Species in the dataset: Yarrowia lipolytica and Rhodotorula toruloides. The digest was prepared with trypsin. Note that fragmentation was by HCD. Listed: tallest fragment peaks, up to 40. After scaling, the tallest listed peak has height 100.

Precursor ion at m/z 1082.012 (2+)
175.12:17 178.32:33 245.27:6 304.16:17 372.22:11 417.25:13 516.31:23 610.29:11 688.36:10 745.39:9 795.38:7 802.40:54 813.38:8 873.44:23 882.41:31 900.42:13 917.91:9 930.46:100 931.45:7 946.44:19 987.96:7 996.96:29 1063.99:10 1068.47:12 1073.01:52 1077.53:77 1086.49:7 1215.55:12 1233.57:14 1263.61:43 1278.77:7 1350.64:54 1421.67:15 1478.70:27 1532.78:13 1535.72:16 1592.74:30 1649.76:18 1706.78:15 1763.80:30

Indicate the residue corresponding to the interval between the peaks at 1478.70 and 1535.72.
Delta = 57.02; match: glycine (G) (residue mass 57.02).

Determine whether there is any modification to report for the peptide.
Modifications to report: none.

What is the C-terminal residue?
Arginine, i.e. R.

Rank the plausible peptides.
GLTGAGGGGGGASWFGAGGGDVLER
Confidence: 99%
Next best: none

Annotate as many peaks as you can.
930.46 -> y10 | 1077.53 -> y11 | 802.40 -> y8 | 1350.64 -> y13 | 1073.01 -> parent-H2O++ | 1263.61 -> y12 | 882.41 -> y20++ | 1592.74 -> y17 | 1763.80 -> y20 | 996.96 -> y23++ | 1478.70 -> y15 | 516.31 -> y4 | 873.44 -> y9 | 946.44 -> y22++ | 1649.76 -> y18 | 175.12 -> y1 | 304.16 -> y2 | 1535.72 -> y16 | 1706.78 -> y19 | 1421.67 -> y14 | 1233.57 -> b15 | 417.25 -> y3 | 900.42 -> b13 | 1215.55 -> b15-H2O | 610.29 -> b9-H2O | 688.36 -> y6 | 745.39 -> y7 | 813.38 -> b12 | 1086.49 -> b14 | 795.38 -> b12-H2O | 987.96 -> y23-H2O++